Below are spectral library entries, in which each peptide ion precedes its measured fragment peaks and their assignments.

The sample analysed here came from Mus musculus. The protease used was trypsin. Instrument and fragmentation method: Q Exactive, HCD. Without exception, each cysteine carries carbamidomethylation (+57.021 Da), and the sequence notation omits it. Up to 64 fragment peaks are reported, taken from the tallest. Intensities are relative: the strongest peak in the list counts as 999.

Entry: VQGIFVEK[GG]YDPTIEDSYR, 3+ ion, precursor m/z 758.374
* 171.113:58 [int GI]
* 175.119:58 [y1]
* 181.097:27 [int PT-H2O]
* 186.087:44 [int QG]
* 194.081:67
* 199.107:43 [int PT]
* 200.139:37 [a2]
* 211.107:181 [b2-NH3]
* 219.149:72 [int FV-CO]
* 228.134:348 [b2]
* 247.144:47 [int FV]
* 268.128:32 [b3-NH3]
* 273.159:22
* 285.155:345 [b3]
* 299.171:53 [int QGI]
* 318.181:153 [int GIF]
* 338.181:23 [y2]
* 353.219:35
* 354.177:54 [int EK[GG]-H2O]
* 370.244:95 [a4]
* 372.187:78 [int EK[GG]]
* 376.184:31 [int FVE]
* 389.256:27
* 398.239:52 [b4]
* 406.209:36 [int K[GG]Y]
* 417.250:63 [int GIFV]
* 425.214:174 [y3]
* 429.212:47
* 471.255:41 [int VEK[GG]]
* 490.737:161 [y8^2]
* 500.287:31
* 517.238:25 [int EK[GG]Y-H2O]
* 521.234:91 [int K[GG]YD]
* 528.277:36 [b5-NH3]
* 535.251:40 [int EK[GG]Y]
* 540.241:123 [y4]
* 545.307:35 [b5]
* 546.295:36
* 618.324:51 [int FVEK[GG]]
* 632.266:63
* 650.276:65 [int EK[GG]YD]
* 669.282:282 [y5]
* 749.347:56
* 750.850:47 [y11^2]
* 781.389:34
* 782.368:225 [y6]
* 788.432:49
* 806.365:37 [y12-H2O^2]
* 815.371:47 [y12^2]
* 864.900:41 [y13^2]
* 865.414:32
* 883.413:144 [y7]
* 896.414:61
* 938.436:55 [y14^2]
* 951.486:33
* 962.458:75 [y8-H2O]
* 980.467:999 [y8]
* 1023.498:42 [y16^2]
* 1023.987:38
* 1066.519:75
* 1095.494:345 [y9]
* 1258.557:320 [y10]
* 1500.700:87 [y11]
* 1629.742:84 [y12]
Estimated confidence: 99%

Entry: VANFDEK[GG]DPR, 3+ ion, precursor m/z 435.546
* 101.071:11
* 102.055:36 [imm E]
* 110.071:97
* 112.087:11 [imm R-NH3]
* 115.050:45
* 120.081:153 [imm F]
* 129.102:97
* 130.086:12
* 136.076:85
* 141.066:16
* 141.102:55
* 143.118:175 [a2]
* 147.113:33
* 158.092:26 [y1-NH3]
* 169.061:15
* 171.113:94 [b2]
* 173.128:11
* 175.119:138 [y1]
* 186.087:71 [int AN]
* 209.104:26
* 213.136:10
* 217.099:14
* 219.148:35
* 232.140:28
* 234.124:65 [int NF-CO]
* 247.145:11
* 250.644:11
* 254.161:12 [y2-H2O]
* 255.144:29 [y2-NH3]
* 258.144:11
* 262.119:43 [int NF]
* 272.171:999 [y2]
* 288.132:13
* 289.187:13
* 297.132:11
* 319.145:27
* 322.187:14
* 341.867:13
* 358.171:15 [int K[GG]D]
* 377.144:10 [int NFD]
* 380.223:11
* 387.198:28 [y3]
* 391.198:12
* 395.203:72
* 397.217:29
* 425.262:30
* 440.252:10
* 469.204:10 [int DEK[GG]-H2O]
* 487.214:17 [int DEK[GG]]
* 500.284:87
* 526.243:26
* 527.245:33
* 554.305:38
* 602.240:16 [int DEK[GG]D]
* 629.331:29 [y4]
* 731.801:11
* 749.308:42
* 758.381:16 [y5]
* 820.339:13
* 863.349:35
* 873.410:84 [y6]
* 894.453:13
* 934.381:38
* 1020.465:29 [y7]
Estimated confidence: 99%

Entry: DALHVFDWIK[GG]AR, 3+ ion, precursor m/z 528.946
* 110.071:270 [imm H]
* 115.050:15
* 120.081:292 [imm F]
* 129.102:94
* 130.065:209
* 132.081:23
* 136.076:48
* 141.102:15
* 156.076:19
* 159.065:14
* 159.076:97 [a2]
* 159.091:474 [imm W]
* 170.061:33
* 173.128:24
* 175.119:140 [y1]
* 176.107:37
* 183.150:24
* 185.165:20
* 187.071:44 [b2]
* 187.086:61
* 201.124:14
* 209.140:54 [int HV-CO]
* 211.144:21
* 215.138:15
* 216.140:36
* 221.129:18
* 223.155:19 [int LH-CO]
* 233.165:17
* 237.134:69 [int HV]
* 244.650:16 [y3^2]
* 246.156:237 [y2]
* 251.150:67 [int LH]
* 272.175:44
* 274.119:17
* 284.104:18
* 301.192:55 [y4^2]
* 374.251:23
* 385.712:15
* 409.218:41 [a4]
* 431.273:70
* 437.214:205 [b4]
* 469.785:23
* 471.268:51 [y3-NH3]
* 478.734:50
* 488.293:999 [y3]
* 492.734:14 [b8^2]
* 499.230:58 [int HVFD]
* 508.287:40 [a5]
* 536.283:219 [b5]
* 544.359:19
* 601.377:321 [y4]
* 612.316:24
* 619.369:36
* 683.350:55 [b6]
* 780.380:23
* 787.457:67 [y5]
* 798.377:339 [b7]
* 902.487:42 [y6]
* 938.567:15
* 940.468:36
* 956.462:77 [a8]
* 984.460:132 [b8]
* 1049.561:24 [y7]
* 1097.548:14 [b9]
Estimated confidence: 99%